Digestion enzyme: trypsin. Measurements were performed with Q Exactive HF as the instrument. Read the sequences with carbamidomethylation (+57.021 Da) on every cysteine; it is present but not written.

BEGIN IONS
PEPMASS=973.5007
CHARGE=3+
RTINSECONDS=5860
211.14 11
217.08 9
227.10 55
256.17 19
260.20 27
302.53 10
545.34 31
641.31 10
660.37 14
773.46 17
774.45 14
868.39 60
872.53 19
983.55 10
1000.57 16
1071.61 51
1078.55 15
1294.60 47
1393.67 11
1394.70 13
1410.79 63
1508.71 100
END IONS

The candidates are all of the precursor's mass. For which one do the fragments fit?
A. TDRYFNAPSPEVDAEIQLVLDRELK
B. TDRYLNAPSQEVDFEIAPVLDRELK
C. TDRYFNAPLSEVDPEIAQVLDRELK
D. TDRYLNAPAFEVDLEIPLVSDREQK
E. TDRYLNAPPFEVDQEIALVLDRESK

Answer C: TDRYFNAPLSEVDPEIAQVLDRELK. The b and y ions that match come to 7 for A, 7 for B, 14 for C, 2 for D and 2 for E.

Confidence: firm, 99%
Explained peaks: 1508.71 b_13, 1410.79 y_12, 868.39 b_7, 227.10 PE internal, 1071.61 y_9, 1294.60 b_11, 545.34 y_4, 260.20 y_2, 872.53 y_7, 773.46 y_6, 1000.57 y_8, 1078.55 b_9, 660.37 y_5, 1393.67 b_12, 211.14 PL internal, 983.55 y_8-NH3, 641.31 PLSEVD internal, 217.08 b_2